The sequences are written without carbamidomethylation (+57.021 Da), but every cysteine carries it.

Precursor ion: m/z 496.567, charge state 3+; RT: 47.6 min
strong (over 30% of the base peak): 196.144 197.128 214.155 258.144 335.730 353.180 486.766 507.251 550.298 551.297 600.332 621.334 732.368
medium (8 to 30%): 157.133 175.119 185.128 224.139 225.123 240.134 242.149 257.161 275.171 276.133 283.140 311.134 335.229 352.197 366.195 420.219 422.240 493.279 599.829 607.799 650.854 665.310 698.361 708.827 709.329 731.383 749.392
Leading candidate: ASDGRPSFYSSTGR [90%]
Modified residues: none | Elemental formula: C62H94N20O23 | Monoisotopic mass: 1486.6801 Da | Intensity explained: 12% | Backbone bonds with an ion: 6 of 13 | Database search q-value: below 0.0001 | Species: Ruegeria pomeroyi
Matched peaks:
507.25 → y5
607.80 → y11^2
665.31 → y12^2
709.33 → y13^2 isotope
708.83 → y13^2
175.12 → y1
420.22 → y4
Likely also present: QIQAGAFQK [z=2] - b2 242.15, y2 275.17, y3 422.24, y4 493.28, y5 550.30, y6 621.33, y7 749.39

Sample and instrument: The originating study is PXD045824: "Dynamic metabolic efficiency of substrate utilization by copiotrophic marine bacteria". Organisms in this study: Alteromonas macleodii and Ruegeria pomeroyi DSS-3. Sample details: strain: DSS-3; material: cells; medium: acetate. Proteins were proteolysed with trypsin. These spectra were measured on Orbitrap Fusion.